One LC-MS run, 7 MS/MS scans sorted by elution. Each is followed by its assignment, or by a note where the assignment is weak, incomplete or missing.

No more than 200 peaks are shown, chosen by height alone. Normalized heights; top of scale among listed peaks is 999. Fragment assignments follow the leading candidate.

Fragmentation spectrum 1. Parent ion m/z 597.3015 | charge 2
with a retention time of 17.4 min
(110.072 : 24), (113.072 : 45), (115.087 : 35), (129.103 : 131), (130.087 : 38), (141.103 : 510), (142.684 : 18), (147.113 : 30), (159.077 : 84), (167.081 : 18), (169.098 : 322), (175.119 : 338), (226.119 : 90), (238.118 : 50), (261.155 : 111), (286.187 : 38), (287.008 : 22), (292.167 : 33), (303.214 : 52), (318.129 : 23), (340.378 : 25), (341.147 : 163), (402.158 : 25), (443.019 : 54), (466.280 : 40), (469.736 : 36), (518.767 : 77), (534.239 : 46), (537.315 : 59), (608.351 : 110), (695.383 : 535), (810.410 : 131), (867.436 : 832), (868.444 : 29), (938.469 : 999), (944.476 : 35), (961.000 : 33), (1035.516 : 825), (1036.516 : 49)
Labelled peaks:
175.119: y(1) +R
303.214: y(2) +K
466.280: y(3) +Y
537.315: y(4) +A
608.351: y(5) +A
695.383: y(6) +S
810.410: y(7) +D
867.436: y(8) +G
938.469: y(9) +A
469.736: y(9)++
1035.516: y(10) +P
159.077: b(2) +GT
286.187: y(2)-NH3
238.118: b(3)-H2O
141.103: PA-CO internal
169.098: PA internal
226.119: PAG internal
292.167: YK internal
341.147: PAGD internal
868.444: y(8) M+1
1036.516: y(10) M+1
Match: GTPAGDSAAYKR, 0.75 or other, 0.25
Observed mass: 1192.588 Da

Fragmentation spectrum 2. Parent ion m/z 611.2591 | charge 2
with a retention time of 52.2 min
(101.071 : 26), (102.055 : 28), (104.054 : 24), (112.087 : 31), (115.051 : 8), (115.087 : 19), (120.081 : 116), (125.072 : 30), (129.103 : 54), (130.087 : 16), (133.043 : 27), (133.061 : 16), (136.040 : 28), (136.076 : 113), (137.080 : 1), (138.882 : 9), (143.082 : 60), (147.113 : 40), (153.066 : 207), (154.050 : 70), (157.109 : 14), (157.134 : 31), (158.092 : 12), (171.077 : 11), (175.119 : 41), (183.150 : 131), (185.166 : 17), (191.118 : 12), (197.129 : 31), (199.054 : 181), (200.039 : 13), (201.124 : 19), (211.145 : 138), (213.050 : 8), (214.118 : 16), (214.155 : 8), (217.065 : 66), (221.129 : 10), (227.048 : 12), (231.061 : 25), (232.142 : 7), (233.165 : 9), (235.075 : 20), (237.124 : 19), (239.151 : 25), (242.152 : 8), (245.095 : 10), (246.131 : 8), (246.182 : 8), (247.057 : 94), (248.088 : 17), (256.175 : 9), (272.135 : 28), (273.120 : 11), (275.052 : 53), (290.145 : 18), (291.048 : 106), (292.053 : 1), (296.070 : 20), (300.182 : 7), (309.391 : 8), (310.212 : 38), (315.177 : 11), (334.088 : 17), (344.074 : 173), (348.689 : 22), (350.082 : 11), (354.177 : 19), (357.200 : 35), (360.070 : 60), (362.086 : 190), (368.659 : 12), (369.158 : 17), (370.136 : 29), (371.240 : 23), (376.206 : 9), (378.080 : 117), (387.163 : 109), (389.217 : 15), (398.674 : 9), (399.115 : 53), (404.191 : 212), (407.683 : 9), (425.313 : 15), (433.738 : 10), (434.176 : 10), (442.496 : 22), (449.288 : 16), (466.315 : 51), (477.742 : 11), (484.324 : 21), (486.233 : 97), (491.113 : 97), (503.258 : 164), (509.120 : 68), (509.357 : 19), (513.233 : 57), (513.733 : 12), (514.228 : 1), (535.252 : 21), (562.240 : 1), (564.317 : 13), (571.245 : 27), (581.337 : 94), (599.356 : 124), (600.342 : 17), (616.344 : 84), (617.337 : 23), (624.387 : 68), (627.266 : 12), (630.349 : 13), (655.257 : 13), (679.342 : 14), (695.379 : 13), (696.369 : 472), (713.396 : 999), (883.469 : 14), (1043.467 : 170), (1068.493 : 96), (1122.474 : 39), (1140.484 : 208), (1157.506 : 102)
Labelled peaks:
133.061: y(1) +N
248.088: y(2) +D
404.191: y(3) +R
503.258: y(4) +V
616.344: y(5) +L
713.396: y(6) +P
357.200: y(6)++
275.052: b(2) +C(pyrocam)M
362.086: b(3) +S
509.120: b(4) +M(ox)
115.051: y(1)-H2O
231.061: y(2)-NH3
387.163: y(3)-NH3
486.233: y(4)-NH3
695.379: y(6)-H2O
696.369: y(6)-NH3
348.689: y(6)-NH3++
883.469: y(8)-CH4SO
344.074: b(3)-H2O
491.113: b(4)-H2O
655.257: b(6)-CH4SO
247.057: a(2)
334.088: a(3)
183.150: PL-CO internal
211.145: PL internal
217.065: SM(ox)-H2O internal
235.075: SM(ox) internal
245.095: M(ox)P internal
256.175: VR internal
272.135: RD internal
310.212: PLV internal
466.315: PLVR internal
581.337: PLVRD internal
104.054: imm(M)
112.087: imm(R-NH3)
Match: C(pyrocam)MSM(ox)PLVRDN, 0.40 or C(pyrocam)M(ox)SMPLVRDN, 0.35 or other, 0.25
Observed mass: 1220.504 Da

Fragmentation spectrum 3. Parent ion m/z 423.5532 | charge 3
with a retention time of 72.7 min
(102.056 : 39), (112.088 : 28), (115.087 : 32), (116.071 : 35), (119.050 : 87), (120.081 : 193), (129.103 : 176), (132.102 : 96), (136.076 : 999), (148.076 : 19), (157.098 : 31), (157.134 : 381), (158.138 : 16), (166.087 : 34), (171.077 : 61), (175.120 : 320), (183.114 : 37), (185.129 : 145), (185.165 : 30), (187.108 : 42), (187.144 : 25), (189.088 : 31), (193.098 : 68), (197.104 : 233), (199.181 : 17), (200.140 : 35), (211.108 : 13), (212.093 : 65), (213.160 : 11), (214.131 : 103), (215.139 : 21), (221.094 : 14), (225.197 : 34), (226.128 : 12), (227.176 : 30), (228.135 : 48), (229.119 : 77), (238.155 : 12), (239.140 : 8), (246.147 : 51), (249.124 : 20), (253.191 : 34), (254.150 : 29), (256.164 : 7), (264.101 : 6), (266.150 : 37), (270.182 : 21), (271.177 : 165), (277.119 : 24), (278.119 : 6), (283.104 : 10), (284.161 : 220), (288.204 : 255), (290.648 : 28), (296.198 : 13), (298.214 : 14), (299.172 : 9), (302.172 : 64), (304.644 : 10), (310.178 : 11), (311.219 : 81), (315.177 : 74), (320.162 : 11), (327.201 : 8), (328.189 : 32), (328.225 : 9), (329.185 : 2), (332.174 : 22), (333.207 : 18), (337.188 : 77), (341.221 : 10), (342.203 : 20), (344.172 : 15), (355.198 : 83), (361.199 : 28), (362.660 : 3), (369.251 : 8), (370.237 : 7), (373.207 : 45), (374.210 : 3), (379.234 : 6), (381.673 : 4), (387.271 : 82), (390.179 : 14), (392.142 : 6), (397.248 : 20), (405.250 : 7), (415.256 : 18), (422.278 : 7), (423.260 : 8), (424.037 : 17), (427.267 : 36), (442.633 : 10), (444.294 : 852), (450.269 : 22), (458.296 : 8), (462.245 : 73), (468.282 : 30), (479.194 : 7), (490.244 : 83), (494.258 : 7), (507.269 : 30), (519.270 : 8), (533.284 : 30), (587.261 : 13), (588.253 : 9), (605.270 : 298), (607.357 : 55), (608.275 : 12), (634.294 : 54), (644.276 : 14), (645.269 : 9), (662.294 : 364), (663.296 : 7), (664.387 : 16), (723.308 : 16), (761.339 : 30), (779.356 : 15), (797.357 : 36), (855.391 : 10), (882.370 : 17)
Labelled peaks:
288.204: y(2) +VR(me)
387.271: y(3) +V
444.294: y(4) +G
607.357: y(5) +Y
664.387: y(6) +G
214.131: b(2) +GR
361.199: b(3) +F
490.244: b(4) +E
605.270: b(5) +D
662.294: b(6) +G
882.370: b(8) +YG
271.177: y(2)-NH3
427.267: y(4)-NH3
197.104: b(2)-NH3
344.172: b(3)-NH3
587.261: b(5)-H2O
644.276: b(6)-H2O
645.269: b(6)-NH3
333.207: a(3)
462.245: a(4)
634.294: a(6)
129.103: GV-CO internal
157.098: GV internal
193.098: GY-CO internal
221.094: GY internal
249.124: FE-CO internal
277.119: FE internal
320.162: YGV internal
102.056: imm(E)
112.088: imm(R-NH3)
120.081: imm(F)
136.076: imm(Y)
278.119: FE internal M+1
663.296: b(6) M+1
Match: GRFEDGYGVVR(me), 0.30 or other, 0.70
Observed mass: 1267.638 Da

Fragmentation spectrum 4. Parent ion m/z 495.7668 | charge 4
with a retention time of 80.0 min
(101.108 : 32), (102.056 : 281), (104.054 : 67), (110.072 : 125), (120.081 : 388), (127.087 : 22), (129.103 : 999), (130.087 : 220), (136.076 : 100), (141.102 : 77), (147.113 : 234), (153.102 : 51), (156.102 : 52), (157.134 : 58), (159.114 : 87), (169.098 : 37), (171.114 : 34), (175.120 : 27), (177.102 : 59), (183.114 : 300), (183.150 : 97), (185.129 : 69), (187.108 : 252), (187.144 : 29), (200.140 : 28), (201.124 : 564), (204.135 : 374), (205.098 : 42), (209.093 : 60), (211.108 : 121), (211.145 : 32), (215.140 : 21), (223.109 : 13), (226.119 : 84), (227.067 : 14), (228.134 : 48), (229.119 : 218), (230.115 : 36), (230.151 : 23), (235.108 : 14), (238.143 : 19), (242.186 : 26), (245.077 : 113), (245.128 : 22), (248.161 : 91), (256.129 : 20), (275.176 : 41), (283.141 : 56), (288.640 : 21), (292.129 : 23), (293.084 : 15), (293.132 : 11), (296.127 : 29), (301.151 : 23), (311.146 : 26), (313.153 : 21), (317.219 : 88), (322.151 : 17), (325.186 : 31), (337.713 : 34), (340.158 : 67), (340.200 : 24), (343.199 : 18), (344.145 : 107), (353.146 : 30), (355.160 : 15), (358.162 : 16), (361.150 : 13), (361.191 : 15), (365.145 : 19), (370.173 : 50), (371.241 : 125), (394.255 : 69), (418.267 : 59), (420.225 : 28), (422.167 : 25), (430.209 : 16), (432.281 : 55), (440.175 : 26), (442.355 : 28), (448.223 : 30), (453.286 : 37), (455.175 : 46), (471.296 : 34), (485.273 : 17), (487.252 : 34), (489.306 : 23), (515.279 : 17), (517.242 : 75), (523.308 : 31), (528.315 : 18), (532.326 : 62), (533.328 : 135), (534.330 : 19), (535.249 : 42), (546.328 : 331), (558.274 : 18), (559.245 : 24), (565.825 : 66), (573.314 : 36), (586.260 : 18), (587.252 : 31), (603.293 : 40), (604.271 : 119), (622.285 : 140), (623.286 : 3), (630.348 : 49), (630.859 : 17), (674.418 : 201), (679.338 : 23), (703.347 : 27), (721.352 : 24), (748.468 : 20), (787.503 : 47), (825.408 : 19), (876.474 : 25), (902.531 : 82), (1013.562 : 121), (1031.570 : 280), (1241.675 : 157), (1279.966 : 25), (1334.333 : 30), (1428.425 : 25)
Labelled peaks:
147.113: y(1) +K
204.135: y(2) +G
317.219: y(3) +L
159.114: y(3)++
418.267: y(4) +T
489.306: y(5) +A
546.328: y(6) +G
674.418: y(7) +K
337.713: y(7)++
787.503: y(8) +L
394.255: y(8)++
902.531: y(9) +D
1031.570: y(10) +E
565.825: y(11)++ +V
630.348: y(12)++ +E
301.151: b(3) +DKG
448.223: b(4) +F
535.249: b(5) +S
622.285: b(6) +S
721.352: b(7) +V
129.103: y(1)-H2O
130.087: y(1)-NH3
187.108: y(2)-NH3
201.124: y(4)-NH3++
471.296: y(5)-H2O
528.315: y(6)-H2O
1013.562: y(10)-H2O
1241.675: y(12)-H2O
226.119: b(2)-H2O
283.141: b(3)-H2O
430.209: b(4)-H2O
517.242: b(5)-H2O
604.271: b(6)-H2O
703.347: b(7)-H2O
420.225: a(4)
171.114: LG internal
177.102: GF-CO internal
187.144: TL-CO internal
205.098: GF internal
211.108: VE-H2O internal
215.140: TL internal
227.067: ED-H2O internal
229.119: VE internal
230.115: GAT internal
235.108: FS internal
242.186: LK internal
245.077: ED internal
292.129: GFS internal
343.199: GATL internal
344.145: VED internal
358.162: EVE internal
101.108: imm(K)
102.056: imm(E)
120.081: imm(F)
623.286: b(6) M+1
Match: DKGFSSVEVEDLKGATLGK, 0.75 or other, 0.25
Observed mass: 1979.038 Da

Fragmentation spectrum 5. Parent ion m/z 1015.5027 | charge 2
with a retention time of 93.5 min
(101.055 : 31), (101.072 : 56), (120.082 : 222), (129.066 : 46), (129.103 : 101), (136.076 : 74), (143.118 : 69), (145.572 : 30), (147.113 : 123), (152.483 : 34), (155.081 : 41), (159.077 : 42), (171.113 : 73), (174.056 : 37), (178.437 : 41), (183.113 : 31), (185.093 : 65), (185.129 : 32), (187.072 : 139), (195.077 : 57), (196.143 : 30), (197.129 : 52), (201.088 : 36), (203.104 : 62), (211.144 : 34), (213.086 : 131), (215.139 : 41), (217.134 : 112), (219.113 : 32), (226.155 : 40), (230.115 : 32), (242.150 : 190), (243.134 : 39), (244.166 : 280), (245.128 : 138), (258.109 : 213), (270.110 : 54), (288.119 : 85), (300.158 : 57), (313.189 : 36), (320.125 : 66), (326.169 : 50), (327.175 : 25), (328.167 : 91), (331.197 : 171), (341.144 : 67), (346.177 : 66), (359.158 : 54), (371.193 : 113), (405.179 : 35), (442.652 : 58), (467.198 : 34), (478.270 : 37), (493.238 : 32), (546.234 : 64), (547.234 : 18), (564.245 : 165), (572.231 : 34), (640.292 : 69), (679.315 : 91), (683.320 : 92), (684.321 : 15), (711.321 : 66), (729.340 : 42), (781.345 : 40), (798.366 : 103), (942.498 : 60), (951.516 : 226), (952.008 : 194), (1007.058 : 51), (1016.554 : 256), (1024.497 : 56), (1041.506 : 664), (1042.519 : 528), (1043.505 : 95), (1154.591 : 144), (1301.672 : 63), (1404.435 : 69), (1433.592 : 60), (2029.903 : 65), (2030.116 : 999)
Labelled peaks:
147.113: y(1) +K
244.166: y(2) +P
331.197: y(3) +S
478.270: y(4) +F
1041.506: y(8)
1154.591: y(9) +I
129.066: b(2) +AG
242.150: b(3) +L
371.193: b(4) +E
729.340: b(8)
129.103: y(1)-H2O
226.155: y(2)-H2O
313.189: y(3)-H2O
679.315: y(5)-NH3
640.292: b(7)-H2O
101.072: a(2)
258.109: GEA internal
270.110: ETG-H2O internal
288.119: ETG internal
300.158: GLE internal
328.167: PFT-H2O internal
346.177: PFT internal
359.158: TGEA internal
405.179: GEAF internal
564.245: PFTW(diox) internal
120.082: imm(F)
Match: AGLETGEAFIPFTW(diox)FSPK, 0.85 or other, 0.15
Elemental formula: C97H136N20O28
Bonds covered: 10 of 17
Observed mass: 2028.991 Da

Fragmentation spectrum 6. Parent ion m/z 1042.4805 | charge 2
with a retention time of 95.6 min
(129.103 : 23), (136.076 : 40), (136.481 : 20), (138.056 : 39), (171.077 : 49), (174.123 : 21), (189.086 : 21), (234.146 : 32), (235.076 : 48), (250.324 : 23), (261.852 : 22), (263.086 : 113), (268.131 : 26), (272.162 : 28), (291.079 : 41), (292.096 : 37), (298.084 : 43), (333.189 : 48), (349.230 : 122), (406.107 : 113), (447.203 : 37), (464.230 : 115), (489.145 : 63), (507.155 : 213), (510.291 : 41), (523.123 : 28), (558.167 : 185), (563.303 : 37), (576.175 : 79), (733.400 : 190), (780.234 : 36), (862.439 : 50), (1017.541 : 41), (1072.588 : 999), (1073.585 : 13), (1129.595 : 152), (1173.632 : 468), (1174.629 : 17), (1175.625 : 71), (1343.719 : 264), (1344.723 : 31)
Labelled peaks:
333.189: y(3) +GTR
464.230: y(4) +M
563.303: y(5) +V
733.400: y(7) +GL
862.439: y(8) +E
1072.588: y(10) +PL
1173.632: y(11) +T
1343.719: y(13) +GL
291.079: b(2) +C(pyrocam)F
406.107: b(3) +D
507.155: b(4) +T
447.203: y(4)-NH3
489.145: b(4)-H2O
576.175: b(5)-H2O
780.234: b(7)-H2O
263.086: a(2)
171.077: TS-H2O internal
189.086: TS internal
235.076: SM(ox) internal
272.162: GLT internal
292.096: SM(ox)G internal
510.291: PLEGL internal
1073.585: y(10) M+1
1174.629: y(11) M+1
1344.723: y(13) M+1
Match: C(pyrocam)FDTSM(ox)GLTPLEGLVMGTR, 0.75 or other, 0.25
Observed mass: 2082.946 Da

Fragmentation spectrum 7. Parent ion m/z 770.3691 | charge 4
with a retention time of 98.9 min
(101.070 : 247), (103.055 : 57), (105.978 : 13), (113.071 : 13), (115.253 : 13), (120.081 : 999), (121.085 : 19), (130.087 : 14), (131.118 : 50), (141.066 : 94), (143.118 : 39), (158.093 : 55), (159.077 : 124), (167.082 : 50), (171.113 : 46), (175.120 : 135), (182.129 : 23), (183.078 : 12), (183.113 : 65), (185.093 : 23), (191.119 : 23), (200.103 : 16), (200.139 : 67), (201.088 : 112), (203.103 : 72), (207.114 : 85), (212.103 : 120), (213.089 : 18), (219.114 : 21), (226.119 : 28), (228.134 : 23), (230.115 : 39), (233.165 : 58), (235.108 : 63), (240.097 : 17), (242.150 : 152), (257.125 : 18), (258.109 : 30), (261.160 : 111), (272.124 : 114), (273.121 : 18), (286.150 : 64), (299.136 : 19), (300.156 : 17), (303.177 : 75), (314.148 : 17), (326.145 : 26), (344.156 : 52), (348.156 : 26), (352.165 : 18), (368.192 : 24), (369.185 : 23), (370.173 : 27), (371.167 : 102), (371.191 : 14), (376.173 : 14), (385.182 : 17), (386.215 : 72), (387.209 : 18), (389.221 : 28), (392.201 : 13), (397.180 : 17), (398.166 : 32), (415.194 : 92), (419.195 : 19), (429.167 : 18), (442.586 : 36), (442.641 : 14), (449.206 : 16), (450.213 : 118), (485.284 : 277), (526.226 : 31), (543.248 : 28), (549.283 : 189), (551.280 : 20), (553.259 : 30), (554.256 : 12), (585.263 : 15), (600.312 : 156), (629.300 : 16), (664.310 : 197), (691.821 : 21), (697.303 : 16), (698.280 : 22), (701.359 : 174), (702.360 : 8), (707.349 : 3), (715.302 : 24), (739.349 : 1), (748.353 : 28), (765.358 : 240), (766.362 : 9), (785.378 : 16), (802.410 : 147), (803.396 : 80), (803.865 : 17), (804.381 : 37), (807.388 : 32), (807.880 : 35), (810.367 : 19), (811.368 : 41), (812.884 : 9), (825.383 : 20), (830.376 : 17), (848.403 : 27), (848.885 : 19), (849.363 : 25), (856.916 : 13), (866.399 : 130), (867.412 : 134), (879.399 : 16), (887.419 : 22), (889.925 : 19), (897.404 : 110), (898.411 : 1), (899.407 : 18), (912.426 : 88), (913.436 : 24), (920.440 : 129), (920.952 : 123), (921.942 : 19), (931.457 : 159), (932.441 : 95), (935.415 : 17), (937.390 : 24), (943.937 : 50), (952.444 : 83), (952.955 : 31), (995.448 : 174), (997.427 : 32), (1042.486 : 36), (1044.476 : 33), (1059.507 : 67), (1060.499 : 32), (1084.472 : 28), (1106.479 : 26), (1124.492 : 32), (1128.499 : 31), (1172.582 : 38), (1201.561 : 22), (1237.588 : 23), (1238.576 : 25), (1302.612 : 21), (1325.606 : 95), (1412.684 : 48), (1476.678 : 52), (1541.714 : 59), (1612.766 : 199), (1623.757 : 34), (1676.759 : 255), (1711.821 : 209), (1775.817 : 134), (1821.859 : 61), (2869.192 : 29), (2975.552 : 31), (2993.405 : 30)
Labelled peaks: none
Match: unassigned
Observed mass: 3077.447 Da

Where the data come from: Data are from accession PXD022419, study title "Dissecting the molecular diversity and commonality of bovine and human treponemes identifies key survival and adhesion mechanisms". The sample: organism: Treponema sp. T19; material: cell pellet. The digesting enzyme was trypsin. Analysis was carried out on Q Exactive.